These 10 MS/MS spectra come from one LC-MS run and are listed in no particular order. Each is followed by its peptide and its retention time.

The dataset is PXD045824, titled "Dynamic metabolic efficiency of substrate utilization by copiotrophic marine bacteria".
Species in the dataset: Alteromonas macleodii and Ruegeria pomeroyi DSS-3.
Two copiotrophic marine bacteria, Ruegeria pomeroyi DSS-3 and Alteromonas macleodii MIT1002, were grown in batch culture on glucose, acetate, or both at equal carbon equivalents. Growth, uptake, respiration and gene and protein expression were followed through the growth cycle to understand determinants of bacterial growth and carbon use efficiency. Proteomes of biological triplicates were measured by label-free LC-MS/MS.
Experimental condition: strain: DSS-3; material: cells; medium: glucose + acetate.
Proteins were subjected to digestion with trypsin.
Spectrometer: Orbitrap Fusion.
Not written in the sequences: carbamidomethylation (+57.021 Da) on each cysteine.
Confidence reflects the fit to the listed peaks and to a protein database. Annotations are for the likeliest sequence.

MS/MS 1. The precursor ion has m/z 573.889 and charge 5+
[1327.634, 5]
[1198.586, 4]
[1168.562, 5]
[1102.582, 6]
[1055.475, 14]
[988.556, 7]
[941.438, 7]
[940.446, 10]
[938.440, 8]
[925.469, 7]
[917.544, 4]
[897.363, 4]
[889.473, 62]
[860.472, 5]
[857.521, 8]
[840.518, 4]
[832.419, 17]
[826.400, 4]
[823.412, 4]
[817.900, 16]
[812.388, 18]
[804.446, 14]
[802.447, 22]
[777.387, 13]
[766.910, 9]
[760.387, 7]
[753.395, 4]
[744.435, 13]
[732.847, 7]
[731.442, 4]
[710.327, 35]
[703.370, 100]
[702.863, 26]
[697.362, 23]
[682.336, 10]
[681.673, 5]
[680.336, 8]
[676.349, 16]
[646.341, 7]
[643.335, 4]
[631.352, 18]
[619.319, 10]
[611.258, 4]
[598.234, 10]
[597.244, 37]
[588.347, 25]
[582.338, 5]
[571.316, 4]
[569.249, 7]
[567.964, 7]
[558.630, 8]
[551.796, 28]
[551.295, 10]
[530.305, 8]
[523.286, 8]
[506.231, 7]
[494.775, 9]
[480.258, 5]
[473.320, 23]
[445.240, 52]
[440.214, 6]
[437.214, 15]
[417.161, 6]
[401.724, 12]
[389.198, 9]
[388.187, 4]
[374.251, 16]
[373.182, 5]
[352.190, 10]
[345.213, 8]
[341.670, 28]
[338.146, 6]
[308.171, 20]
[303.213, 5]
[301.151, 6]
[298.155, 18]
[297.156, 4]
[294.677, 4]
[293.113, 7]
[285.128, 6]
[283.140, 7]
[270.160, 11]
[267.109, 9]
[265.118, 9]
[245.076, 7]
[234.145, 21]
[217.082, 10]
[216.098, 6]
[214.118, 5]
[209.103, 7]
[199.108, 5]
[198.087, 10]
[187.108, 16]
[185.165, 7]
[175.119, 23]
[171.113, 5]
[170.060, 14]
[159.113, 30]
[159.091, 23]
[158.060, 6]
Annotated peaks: 159.11 is int VS-28; 171.11 is b(2); 175.12 is y(1); 187.11 is int VS; 209.10 is int AH; 214.12 is int GGV; 217.08 is int DT; 245.08 is int DE; 267.11 is int HE; 294.68 is y(5)^2; 301.15 is int GGVS; 303.21 is y(2); 308.17 is b(3); 338.15 is int AHE; 352.19 is y(6)^2; 373.18 is int DTR; 374.25 is y(3); 401.72 is y(7)^2; 417.16 is int SVDD; 437.21 is b(4); 440.21 is int PLND; 445.24 is y(8)^2; 473.32 is y(4); 494.78 is y(9)^2; 523.29 is y(10)^2; 551.80 is y(11)^2; 569.25 is a(5); 571.32 is y(5)-17; 588.35 is y(5); 597.24 is b(5); 643.34 is y(18)^3; 681.67 is y(19)^3; 682.34 is a(6); 703.37 is y(6); 710.33 is b(6); 760.39 is b(13)^2; 802.45 is y(7); 817.90 is b(14)^2; 823.41 is b(7); 889.47 is y(8); 938.44 is b(8); 1102.58 is y(11)
Leading candidate: VAHECILDTRPLNDEGGVSVDDVAKR (near certain)
RT: 78.3 min

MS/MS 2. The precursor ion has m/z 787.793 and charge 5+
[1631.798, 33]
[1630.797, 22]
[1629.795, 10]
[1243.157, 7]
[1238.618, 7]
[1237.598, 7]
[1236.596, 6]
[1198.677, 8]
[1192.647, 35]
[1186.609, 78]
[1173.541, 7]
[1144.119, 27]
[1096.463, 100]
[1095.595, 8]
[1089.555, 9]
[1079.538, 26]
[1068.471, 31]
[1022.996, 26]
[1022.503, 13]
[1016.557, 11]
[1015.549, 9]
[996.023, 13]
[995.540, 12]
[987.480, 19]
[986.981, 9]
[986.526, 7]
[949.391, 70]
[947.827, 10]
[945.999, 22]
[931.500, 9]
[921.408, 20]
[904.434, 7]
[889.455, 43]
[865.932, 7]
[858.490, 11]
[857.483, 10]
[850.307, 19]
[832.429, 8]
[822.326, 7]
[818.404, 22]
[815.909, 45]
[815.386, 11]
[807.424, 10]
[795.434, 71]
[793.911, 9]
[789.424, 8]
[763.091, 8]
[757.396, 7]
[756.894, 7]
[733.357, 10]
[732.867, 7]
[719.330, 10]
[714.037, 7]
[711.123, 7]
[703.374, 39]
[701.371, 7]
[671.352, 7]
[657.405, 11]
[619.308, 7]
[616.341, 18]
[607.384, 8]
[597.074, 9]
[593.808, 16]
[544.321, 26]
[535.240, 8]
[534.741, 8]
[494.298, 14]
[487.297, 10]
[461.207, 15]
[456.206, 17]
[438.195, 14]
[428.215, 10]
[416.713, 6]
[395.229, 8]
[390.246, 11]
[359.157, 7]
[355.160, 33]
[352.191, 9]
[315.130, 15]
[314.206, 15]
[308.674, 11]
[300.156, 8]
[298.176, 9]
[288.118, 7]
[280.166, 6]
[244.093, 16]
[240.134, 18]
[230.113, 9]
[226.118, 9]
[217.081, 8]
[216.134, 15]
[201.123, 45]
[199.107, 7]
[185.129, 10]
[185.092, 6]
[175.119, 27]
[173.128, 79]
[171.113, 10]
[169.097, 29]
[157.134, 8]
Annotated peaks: 157.13 is int LA-28; 169.10 is int PA; 171.11 is int TP-28; 173.13 is int SL-28; 175.12 is y(1); 185.09 is int PS; 185.13 is int LA; 199.11 is int TP; 201.12 is int SL; 216.13 is int SK; 217.08 is int DT; 230.11 is int TQ; 240.13 is int PAA; 280.17 is int PSL-18; 288.12 is int ADT; 298.18 is int PSL; 300.16 is int LAD; 308.67 is y(5)^2; 352.19 is y(6)^2; 355.16 is int PAAD; 359.16 is int AADT; 390.25 is y(3); 395.23 is int PPSL; 456.21 is int PAADT; 494.30 is int PPSLV; 593.81 is y(11)^2; 607.38 is int PPSLVL; 616.34 is y(5); 701.37 is y(13)^2; 703.37 is y(6); 756.89 is y(14)-17^2; 757.40 is y(14)-17^2 isotope; 763.09 is y(21)^3; 795.43 is y(22)^3; 818.40 is y(7); 889.46 is y(16)^2; 921.41 is a(9); 946.00 is y(17)^2; 949.39 is b(9); 986.53 is y(18)-18^2; 995.54 is y(18)^2; 1023.00 is b(20)^2; 1068.47 is a(10); 1079.54 is b(21)^2; 1089.56 is y(10); 1095.60 is y(20)^2; 1096.46 is b(10); 1144.12 is y(21)^2; 1186.61 is y(11); 1192.65 is y(22)^2; 1243.16 is y(23)^2
Leading candidate: GSDGDRDFVFPAADTPPSLVLFTQSKPSLADSPESKR (near certain)
RT: 115.2 min

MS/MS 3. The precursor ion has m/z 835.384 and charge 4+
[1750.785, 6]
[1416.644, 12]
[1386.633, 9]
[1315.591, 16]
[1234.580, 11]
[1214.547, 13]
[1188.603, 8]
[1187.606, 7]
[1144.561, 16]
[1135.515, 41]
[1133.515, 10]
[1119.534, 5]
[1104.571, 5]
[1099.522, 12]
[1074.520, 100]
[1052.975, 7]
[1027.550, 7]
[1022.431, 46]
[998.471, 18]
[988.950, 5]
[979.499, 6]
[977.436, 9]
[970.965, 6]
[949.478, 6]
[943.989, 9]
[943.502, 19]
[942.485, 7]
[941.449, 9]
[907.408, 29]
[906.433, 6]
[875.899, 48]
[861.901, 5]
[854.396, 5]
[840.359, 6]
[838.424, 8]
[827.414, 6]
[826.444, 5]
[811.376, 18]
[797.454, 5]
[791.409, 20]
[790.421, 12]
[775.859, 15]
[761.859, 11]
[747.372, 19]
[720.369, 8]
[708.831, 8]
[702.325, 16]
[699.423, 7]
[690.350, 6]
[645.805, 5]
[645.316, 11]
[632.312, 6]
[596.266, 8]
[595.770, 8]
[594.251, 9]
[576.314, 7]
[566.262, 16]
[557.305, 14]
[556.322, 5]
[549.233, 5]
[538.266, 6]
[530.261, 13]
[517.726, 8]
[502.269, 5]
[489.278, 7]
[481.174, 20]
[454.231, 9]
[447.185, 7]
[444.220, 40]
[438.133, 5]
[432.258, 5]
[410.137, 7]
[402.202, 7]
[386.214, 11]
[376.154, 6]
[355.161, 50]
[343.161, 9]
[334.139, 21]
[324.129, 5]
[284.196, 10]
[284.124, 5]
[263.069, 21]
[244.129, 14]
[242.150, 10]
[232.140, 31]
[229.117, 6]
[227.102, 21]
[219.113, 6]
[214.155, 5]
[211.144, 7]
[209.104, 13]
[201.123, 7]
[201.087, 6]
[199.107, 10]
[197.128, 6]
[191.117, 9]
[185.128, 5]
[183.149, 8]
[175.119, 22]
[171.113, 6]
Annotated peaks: 175.12 is y(1); 209.10 is b(2); 324.13 is b(3); 355.16 is int PEQ; 432.26 is y(4); 454.23 is int PEQV; 489.28 is y(5); 517.73 is b(10)^2; 576.31 is y(6); 595.77 is b(12)^2; 690.35 is y(7); 702.33 is b(15)^2; 747.37 is y(8); 775.86 is b(16)^2; 811.38 is b(17)^2; 840.36 is b(8); 875.90 is b(18)^2; 907.41 is y(9); 977.44 is b(9); 988.95 is b(20)^2; 1022.43 is y(10); 1052.98 is b(21)^2; 1133.52 is b(11); 1135.52 is y(11); 1234.58 is y(12); 1416.64 is b(28)-18^2; 1750.79 is b(18)
Leading candidate: HADGSWSVHGVGVGGFAEPEQVIDCGNSGTGVR (near certain)
Likely co-fragmented peptide: AFDM[Oxidation]LPADAYLPDGR, 2+, precursor 834.39. Ions: 219.11 is b(2); 232.14 is y(2); 334.14 is b(3); 444.22 is y(4); 481.17 is b(4); 557.31 is y(5); 720.37 is y(6); 791.41 is y(7); 906.43 is y(8); 1074.52 is y(10); 1187.61 is y(11)
RT: 97.0 min

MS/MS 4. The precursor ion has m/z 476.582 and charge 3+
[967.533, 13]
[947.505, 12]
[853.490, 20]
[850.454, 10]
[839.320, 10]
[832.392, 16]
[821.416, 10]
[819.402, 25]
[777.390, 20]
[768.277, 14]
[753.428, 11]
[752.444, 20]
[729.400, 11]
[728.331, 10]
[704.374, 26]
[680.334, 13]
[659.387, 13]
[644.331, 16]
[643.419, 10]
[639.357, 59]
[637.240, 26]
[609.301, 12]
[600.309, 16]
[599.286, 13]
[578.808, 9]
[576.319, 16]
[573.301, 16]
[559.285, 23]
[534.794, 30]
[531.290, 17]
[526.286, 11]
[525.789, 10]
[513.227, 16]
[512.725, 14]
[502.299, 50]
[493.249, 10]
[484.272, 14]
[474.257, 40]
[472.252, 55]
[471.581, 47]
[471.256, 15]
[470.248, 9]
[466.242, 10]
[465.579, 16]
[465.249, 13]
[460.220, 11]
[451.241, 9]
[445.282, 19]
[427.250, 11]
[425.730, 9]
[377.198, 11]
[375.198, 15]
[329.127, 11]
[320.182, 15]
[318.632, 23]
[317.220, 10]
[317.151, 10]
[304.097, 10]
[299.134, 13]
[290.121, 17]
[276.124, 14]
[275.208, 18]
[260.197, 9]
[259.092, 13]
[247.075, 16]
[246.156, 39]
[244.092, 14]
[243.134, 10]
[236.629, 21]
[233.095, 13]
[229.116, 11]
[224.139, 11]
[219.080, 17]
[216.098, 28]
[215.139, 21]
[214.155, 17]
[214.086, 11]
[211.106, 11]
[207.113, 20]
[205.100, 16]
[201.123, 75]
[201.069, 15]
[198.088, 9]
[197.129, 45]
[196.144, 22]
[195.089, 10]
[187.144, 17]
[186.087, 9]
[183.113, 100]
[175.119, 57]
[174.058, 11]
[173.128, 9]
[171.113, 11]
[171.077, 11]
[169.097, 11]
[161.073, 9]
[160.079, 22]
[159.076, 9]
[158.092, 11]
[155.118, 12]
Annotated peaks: 201.12 is a(2); 211.11 is b(2)-18; 229.12 is b(2); 260.20 is y(2); 317.22 is y(3); 320.18 is y(6)^2; 427.25 is y(8)^2; 445.28 is y(4); 466.24 is int NTLH; 484.27 is y(9)^2; 502.30 is y(5); 525.79 is y(10)-18^2; 526.29 is y(10)-17^2; 534.79 is y(10)^2; 600.31 is y(11)^2; 639.36 is y(6); 752.44 is y(7); 853.49 is y(8); 967.53 is y(9)
Leading candidate: EVMTNTLHGQGIK (near certain)
Likely co-fragmented peptide: MDGAMANLK, 2+, precursor 475.73. Ions: 247.08 is b(2); 304.10 is b(3); 576.32 is y(5); 704.37 is y(7); 819.40 is y(8)
RT: 51.2 min

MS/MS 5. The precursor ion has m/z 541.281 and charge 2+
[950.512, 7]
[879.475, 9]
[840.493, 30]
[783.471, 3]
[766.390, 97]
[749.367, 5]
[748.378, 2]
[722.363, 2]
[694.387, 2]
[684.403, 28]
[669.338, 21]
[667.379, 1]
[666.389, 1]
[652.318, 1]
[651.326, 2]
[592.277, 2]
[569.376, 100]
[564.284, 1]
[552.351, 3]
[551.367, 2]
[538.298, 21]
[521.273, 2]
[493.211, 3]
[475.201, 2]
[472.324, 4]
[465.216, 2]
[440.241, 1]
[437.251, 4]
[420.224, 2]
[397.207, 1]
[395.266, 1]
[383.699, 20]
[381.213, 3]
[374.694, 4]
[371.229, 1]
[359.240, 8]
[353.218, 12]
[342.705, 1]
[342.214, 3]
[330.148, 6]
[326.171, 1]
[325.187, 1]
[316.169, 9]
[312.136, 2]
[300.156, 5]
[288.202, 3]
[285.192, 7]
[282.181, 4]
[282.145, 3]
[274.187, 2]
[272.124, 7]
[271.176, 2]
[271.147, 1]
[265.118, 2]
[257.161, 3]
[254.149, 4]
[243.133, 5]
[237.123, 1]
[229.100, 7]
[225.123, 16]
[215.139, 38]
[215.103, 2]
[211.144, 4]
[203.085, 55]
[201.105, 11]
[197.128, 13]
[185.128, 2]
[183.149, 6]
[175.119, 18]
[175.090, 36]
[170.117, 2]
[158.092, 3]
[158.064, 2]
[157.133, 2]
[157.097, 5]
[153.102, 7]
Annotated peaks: 157.13 is int AL-28; 158.09 is y(1)-17; 175.09 is a(2); 175.12 is y(1); 183.15 is int LP-28; 185.13 is int AL; 201.11 is int PM-28; 203.09 is b(2); 211.14 is int LP; 229.10 is int PM; 237.12 is int TY-28; 257.16 is y(2)-17; 265.12 is int TY; 274.19 is y(2); 282.18 is int ALP; 312.14 is int PMT-18; 316.17 is b(3); 326.17 is y(5)-18^2; 330.15 is int PMT; 374.69 is y(6)-18^2; 383.70 is y(6)^2; 420.22 is y(3)-17; 437.25 is y(3); 440.24 is y(7)^2; 493.21 is int PMTY; 521.27 is y(4)-17; 538.30 is y(4); 592.28 is int PMTYV; 651.33 is y(5)-18; 669.34 is y(5); 748.38 is y(6)-18; 749.37 is y(6)-17; 766.39 is y(6); 879.48 is y(7); 950.51 is y(8)
Leading candidate: MALPMTYVR (near certain)
Likely co-fragmented peptide: ELGVDPIALR, 2+, precursor 541.81. Ions: 243.13 is b(2); 288.20 is y(2); 300.16 is b(3); 359.24 is y(3); 472.32 is y(4); 569.38 is y(5); 684.40 is y(6); 783.47 is y(7); 840.49 is y(8)
RT: 87.1 min

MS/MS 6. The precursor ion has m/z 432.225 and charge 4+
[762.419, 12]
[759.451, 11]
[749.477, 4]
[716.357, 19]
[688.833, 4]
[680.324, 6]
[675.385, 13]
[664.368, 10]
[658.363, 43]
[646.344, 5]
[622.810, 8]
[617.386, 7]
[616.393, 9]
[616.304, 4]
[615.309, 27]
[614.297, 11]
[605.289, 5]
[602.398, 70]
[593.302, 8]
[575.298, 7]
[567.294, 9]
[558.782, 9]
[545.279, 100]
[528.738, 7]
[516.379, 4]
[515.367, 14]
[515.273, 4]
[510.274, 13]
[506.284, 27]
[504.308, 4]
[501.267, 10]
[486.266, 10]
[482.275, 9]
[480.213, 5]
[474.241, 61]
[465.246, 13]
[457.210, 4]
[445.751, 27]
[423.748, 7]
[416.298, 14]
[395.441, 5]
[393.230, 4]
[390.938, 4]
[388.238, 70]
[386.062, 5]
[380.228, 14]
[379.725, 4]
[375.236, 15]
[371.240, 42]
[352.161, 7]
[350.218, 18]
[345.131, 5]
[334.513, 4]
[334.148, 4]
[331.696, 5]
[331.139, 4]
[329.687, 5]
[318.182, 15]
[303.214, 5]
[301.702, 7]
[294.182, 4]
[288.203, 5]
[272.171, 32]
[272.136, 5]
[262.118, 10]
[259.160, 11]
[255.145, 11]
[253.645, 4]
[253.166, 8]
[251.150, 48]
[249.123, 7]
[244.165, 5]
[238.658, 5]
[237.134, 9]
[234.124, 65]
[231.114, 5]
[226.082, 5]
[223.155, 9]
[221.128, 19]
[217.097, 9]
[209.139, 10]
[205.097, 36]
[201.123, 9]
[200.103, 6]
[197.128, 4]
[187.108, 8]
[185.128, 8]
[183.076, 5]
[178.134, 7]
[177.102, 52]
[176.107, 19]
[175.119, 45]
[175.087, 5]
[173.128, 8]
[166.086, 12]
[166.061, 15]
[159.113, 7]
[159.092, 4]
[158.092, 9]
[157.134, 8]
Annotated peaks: 158.09 is y(1)-17; 175.12 is y(1); 223.16 is a(2); 251.15 is b(2); 253.65 is y(4)^2; 255.15 is y(2)-17; 259.16 is y(6)^3; 272.17 is y(2); 331.70 is y(5)^2; 350.22 is b(3); 352.16 is int HVD; 379.73 is y(6)-17^2; 388.24 is y(6)^2; 445.75 is y(7)^2; 465.25 is b(4); 482.28 is int DLRP; 501.27 is y(8)-18^2; 506.28 is y(4); 510.27 is y(8)^2; 558.78 is y(9)-17^2; 567.29 is y(9)^2; 575.30 is b(5)-18; 593.30 is b(5); 622.81 is y(10)-17^2; 680.32 is y(11)-17^2; 688.83 is y(11)^2
Leading candidate: LHVDQNEDLRPHPR (near certain)
Likely co-fragmented peptide: GFLAGQNR, 2+, precursor 431.73. Ions: 205.10 is b(2); 318.18 is b(3); 474.24 is y(4); 545.28 is y(5); 658.36 is y(6)
RT: 43.4 min

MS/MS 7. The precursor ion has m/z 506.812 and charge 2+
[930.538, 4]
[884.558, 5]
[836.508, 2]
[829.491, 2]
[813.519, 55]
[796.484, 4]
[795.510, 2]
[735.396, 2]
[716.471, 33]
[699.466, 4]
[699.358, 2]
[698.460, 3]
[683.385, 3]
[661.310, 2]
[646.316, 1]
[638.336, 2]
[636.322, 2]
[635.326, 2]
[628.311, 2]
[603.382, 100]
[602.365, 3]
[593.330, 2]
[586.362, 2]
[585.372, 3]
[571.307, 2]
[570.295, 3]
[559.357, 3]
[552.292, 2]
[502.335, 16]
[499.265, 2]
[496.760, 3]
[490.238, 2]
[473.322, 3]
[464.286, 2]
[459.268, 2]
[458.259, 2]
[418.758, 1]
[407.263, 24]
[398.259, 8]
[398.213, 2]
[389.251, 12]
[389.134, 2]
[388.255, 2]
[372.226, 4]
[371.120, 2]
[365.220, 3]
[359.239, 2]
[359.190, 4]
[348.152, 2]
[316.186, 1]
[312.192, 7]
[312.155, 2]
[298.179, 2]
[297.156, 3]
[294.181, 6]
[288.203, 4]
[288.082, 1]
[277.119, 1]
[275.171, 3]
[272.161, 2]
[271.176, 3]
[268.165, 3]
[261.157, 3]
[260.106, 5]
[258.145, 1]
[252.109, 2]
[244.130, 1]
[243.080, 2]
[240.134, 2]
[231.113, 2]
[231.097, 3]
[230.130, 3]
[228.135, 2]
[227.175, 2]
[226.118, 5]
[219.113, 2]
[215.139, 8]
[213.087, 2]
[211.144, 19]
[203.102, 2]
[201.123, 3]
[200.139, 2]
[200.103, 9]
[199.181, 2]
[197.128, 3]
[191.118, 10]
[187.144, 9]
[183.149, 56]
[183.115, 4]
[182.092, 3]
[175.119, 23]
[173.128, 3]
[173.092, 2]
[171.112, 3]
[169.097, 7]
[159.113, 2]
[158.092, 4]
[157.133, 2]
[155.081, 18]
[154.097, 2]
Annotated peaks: 158.09 is y(1)-17; 169.10 is int AP; 175.12 is y(1); 182.09 is b(3)-18; 183.15 is int PI-28; 187.14 is int IT-28; 197.13 is int IT-18; 200.10 is b(3); 211.14 is int PI; 215.14 is int IT; 240.13 is int AAP; 271.18 is y(2)-17; 288.20 is y(2); 294.18 is int PIT-18; 297.16 is b(4); 298.18 is int TLT-18; 312.19 is int PIT; 316.19 is int TLT; 372.23 is y(3)-17; 389.25 is y(3); 398.26 is y(7)-18^2; 407.26 is y(7)^2; 502.34 is y(4); 585.37 is y(5)-18; 586.36 is y(5)-17; 603.38 is y(5); 698.46 is y(6)-18; 716.47 is y(6); 795.51 is y(7)-18; 813.52 is y(7); 884.56 is y(8)
Leading candidate: GAAPITLTLR (near certain)
RT: 79.6 min

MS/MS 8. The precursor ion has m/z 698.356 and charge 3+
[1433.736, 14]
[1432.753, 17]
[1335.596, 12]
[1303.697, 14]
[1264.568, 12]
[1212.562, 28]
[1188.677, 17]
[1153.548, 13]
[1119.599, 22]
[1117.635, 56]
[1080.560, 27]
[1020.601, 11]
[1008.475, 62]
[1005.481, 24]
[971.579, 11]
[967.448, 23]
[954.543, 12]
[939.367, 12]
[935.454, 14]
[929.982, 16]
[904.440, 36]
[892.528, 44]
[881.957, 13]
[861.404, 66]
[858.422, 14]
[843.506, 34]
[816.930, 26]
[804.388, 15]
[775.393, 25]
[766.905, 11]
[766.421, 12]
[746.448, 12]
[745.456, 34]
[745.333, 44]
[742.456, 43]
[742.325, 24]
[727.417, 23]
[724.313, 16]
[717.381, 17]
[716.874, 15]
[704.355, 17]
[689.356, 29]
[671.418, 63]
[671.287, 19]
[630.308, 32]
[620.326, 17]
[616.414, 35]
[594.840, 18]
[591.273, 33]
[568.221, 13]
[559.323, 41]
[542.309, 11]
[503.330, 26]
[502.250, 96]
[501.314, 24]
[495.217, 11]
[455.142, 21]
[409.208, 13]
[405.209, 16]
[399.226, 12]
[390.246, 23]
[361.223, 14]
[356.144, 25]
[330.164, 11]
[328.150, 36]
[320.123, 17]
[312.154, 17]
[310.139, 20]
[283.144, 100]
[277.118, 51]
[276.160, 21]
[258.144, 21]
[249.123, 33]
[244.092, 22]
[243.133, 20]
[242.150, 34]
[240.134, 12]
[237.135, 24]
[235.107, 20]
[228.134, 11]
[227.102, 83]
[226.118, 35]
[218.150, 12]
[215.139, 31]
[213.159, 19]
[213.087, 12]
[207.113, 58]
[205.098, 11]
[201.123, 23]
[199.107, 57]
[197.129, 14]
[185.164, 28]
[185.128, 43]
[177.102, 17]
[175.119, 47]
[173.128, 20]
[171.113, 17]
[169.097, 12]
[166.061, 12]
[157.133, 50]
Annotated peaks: 207.11 is a(2); 235.11 is b(2); 390.25 is y(3); 503.33 is y(4); 559.32 is y(9)^2; 594.84 is y(10)^2; 616.41 is y(5); 620.33 is y(16)^3; 716.87 is y(12)^2; 717.38 is y(12)^2 isotope; 745.46 is y(6); 816.93 is y(14)^2; 892.53 is y(7); 929.98 is y(16)^2; 1117.64 is y(9); 1188.68 is y(10); 1303.70 is y(11); 1432.75 is y(12)
Leading candidate: YAPETVEDAPQFELLSRK (near certain)
RT: 93.5 min

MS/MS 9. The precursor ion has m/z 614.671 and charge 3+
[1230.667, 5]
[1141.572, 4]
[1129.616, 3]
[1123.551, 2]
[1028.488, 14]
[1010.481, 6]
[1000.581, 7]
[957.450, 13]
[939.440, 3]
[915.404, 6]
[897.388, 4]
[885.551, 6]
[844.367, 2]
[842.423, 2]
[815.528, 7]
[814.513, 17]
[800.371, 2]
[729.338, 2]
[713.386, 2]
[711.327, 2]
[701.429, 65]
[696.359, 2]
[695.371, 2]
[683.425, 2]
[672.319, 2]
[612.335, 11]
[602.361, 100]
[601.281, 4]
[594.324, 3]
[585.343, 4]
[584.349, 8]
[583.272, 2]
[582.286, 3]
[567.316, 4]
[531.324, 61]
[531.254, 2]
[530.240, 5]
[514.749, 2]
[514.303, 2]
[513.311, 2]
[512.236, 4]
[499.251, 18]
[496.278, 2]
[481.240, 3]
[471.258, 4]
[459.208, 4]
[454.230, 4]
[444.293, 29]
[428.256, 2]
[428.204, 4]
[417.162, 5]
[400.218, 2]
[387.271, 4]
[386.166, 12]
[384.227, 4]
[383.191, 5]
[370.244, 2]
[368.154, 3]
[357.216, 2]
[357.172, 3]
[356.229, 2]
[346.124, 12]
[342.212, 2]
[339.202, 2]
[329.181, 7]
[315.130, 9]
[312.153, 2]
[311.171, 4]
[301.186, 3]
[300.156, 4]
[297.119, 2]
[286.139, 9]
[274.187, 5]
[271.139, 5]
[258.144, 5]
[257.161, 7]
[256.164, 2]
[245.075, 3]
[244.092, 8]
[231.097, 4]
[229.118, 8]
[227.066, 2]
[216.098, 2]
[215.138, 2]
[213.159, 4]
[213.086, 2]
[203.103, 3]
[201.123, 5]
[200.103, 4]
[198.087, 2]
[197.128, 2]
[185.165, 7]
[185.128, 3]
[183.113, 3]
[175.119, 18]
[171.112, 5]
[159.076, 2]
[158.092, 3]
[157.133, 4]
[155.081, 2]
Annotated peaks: 157.13 is int AI-28; 158.09 is y(1)-17; 159.08 is int AS; 171.11 is int VA; 175.12 is y(1); 185.13 is int AI; 185.17 is int LV-28; 197.13 is int IT-18; 198.09 is int ASG-18; 200.10 is int GAA; 201.12 is a(2); 203.10 is int TE-28; 213.09 is int TE-18; 213.16 is int LV; 215.14 is int IT; 216.10 is int ASG; 227.07 is int ED-18; 229.12 is b(2); 231.10 is int TE; 244.09 is int DGA; 245.08 is int ED; 256.16 is int AAI; 257.16 is y(2)-17; 258.14 is a(3); 271.14 is int GAAA; 274.19 is y(2); 286.14 is b(3); 300.16 is int DAL; 315.13 is int DGAA; 329.18 is a(4); 342.21 is y(7)-18^2; 346.12 is int TED; 357.17 is b(4); 370.24 is y(3)-17; 387.27 is y(3); 417.16 is int TEDA; 444.29 is y(4); 459.21 is int ITED; 471.26 is a(6); 481.24 is b(6)-18; 499.25 is b(6); 513.31 is y(5)-18; 514.30 is y(5)-17; 531.32 is y(5); 584.35 is y(6)-18; 594.32 is b(7)-18; 602.36 is y(6); 612.34 is b(7); 683.43 is y(7)-18; 695.37 is b(8)-18; 701.43 is y(7); 713.39 is b(8); 814.51 is y(8); 842.42 is b(9); 885.55 is y(9); 939.44 is b(10)-18; 957.45 is b(10); 1000.58 is y(10); 1010.48 is b(11)-18; 1028.49 is b(11); 1123.55 is b(12)-18; 1129.62 is y(11); 1141.57 is b(12); 1230.67 is y(12)
Leading candidate: LDGAAAITEDALVASGLVR (near certain)
RT: 131.7 min

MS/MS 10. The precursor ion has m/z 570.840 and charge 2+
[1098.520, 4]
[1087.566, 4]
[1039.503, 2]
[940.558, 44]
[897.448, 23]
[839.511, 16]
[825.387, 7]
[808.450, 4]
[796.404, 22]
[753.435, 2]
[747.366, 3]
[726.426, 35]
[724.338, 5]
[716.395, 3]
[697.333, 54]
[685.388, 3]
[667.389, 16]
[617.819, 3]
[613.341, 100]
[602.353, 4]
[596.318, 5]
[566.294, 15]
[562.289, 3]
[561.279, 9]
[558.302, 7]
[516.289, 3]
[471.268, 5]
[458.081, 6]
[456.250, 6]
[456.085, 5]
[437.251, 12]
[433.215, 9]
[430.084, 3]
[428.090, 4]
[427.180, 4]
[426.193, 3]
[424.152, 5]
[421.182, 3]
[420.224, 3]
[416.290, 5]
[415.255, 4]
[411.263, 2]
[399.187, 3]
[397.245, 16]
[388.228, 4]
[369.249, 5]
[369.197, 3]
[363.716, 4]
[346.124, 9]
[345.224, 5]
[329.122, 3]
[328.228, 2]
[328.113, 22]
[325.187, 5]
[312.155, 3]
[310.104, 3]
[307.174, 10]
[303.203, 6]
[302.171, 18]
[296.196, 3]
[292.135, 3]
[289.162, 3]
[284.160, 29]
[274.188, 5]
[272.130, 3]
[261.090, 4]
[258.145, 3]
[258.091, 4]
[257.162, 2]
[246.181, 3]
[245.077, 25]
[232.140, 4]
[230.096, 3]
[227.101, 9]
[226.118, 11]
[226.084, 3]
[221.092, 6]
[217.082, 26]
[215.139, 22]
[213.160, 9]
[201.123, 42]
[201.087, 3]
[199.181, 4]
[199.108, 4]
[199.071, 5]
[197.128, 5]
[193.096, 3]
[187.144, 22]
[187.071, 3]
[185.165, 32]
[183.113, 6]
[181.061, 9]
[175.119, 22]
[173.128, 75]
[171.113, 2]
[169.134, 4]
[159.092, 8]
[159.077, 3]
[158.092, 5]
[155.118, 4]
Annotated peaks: 158.09 is y(1)-17; 173.13 is a(2); 175.12 is y(1); 183.11 is b(2)-18; 187.14 is int TI-28; 197.13 is int TI-18; 201.12 is b(2); 215.14 is int TI; 226.12 is int PQ; 232.14 is y(2); 284.16 is b(3)-18; 289.16 is y(3); 302.17 is b(3); 307.17 is y(6)^2; 325.19 is int PQV; 363.72 is y(7)^2; 388.23 is y(4); 397.25 is b(4)-18; 415.26 is b(4); 516.29 is y(5); 596.32 is y(6)-17; 613.34 is y(6); 726.43 is y(7); 839.51 is y(8); 940.56 is y(9)
Leading candidate: TVTILPQVGGR (near certain)
RT: 77.5 min